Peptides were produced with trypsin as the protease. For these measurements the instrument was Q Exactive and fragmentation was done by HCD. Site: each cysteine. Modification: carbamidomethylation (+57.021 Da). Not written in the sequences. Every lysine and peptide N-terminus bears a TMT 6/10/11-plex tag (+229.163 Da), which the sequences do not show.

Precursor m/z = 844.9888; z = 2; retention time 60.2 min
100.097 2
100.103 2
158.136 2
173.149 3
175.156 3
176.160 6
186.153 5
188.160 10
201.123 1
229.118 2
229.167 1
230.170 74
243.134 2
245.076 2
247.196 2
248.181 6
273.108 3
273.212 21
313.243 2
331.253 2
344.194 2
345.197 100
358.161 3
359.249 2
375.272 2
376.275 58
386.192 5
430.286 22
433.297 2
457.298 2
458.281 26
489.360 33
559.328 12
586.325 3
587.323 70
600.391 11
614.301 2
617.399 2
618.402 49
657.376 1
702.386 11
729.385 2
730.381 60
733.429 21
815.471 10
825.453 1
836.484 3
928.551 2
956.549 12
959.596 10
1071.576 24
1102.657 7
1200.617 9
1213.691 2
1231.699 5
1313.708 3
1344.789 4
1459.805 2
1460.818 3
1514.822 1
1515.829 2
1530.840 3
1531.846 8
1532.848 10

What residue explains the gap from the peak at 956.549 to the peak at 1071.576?
Between the peaks lies a gap of 115.027, matching aspartate (D), for which the residue mass is 115.027.

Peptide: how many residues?
The peptide has 10 residues.

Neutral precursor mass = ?
1687.963 Da, which is the difference m/z − 1.00728 multiplied by 2.

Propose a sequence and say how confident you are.
DIEE[+14.0157]IIDELK 90%

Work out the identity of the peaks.
b1 = 345.197, whole tag = 230.170, b3 = 587.323, b4 = 730.381, y1 = 376.275, y3 = 618.402, y2 = 489.360, b2 = 458.281, b7 = 1071.576, a2 = 430.286, y4 = 733.429, a3 = 559.328, b6 = 956.549, y3-18 = 600.391, a4 = 702.386, y6 = 959.596, b8 = 1200.617, y7 = 1102.657, int IEE[+14.0157] = 386.192, y8 = 1231.699, y9 = 1344.789, int IDE = 358.161, b9 = 1313.708, precursor-17^2+ = 836.484, int EE[+14.0157] = 273.108, int ID = 229.118, y1-17 = 359.249, int IE = 243.134, int DE = 245.076, y8-18 = 1213.691, a6 = 928.551, b5-18 = 825.453, int ID-28 = 201.123

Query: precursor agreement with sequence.
The error is -1.1 ppm, given a calculated m/z of 844.9898.